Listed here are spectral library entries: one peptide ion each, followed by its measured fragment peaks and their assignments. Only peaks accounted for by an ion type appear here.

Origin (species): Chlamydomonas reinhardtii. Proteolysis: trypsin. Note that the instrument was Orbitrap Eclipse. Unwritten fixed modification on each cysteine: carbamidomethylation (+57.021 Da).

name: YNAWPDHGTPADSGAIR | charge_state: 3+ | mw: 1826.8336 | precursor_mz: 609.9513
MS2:
159.09,0.107 "immonium W"
175.12,0.037 "y1+"
195.09,0.022 "internal HG"
230.13,0.021 "internal AW-CO"
250.12,0.066 "a2+"
258.12,0.052 "internal AW"
261.09,0.132 "b2-NH3+"
278.11,0.527 "b2+"
284.12,0.023 "internal PAD"
331.14,0.024 "b3-H2O+"
332.12,0.021 "b3-NH3+"
349.15,0.290 "b3+"
350.15,0.037 "internal PDH"
372.17,0.034 "internal NAW"
393.71,0.336 "y8++"
407.17,0.025 "internal PDHG"
416.26,0.057 "y4+"
499.21,0.034 "internal PADSGA"
503.29,0.232 "y5+"
507.23,0.062 "a4+"
508.22,0.095 "internal PDHGT"
518.20,0.047 "b4-NH3+"
521.72,0.046 "b9++"
532.27,0.063 "y11-H2O++"
535.23,0.055 "b4+"
541.27,0.140 "y11++"
598.79,0.034 "y12++"
603.95,0.071 "parent-H2O+++"
604.28,0.102 "parent-NH3+++"
618.32,0.163 "y6+"
638.31,0.253 "y13-H2O++"
647.31,1.000 "y13++"
689.36,0.083 "y7+"
731.35,0.054 "y14-H2O++"
731.84,0.082 "y14-NH3++"
740.35,0.487 "y14++"
766.86,0.057 "y15-H2O++"
775.87,0.684 "y15++"
786.41,0.500 "y8+"
824.38,0.043 "y16-NH3++"
832.89,0.227 "y16++"
887.46,0.058 "y9+"
944.48,0.199 "y10+"
1025.41,0.036 "b9-NH3+"
1042.44,0.091 "b9+"
1081.54,0.046 "y11+"
1196.56,0.027 "y12+"
1293.62,0.072 "y13+"
//
Probability: 99%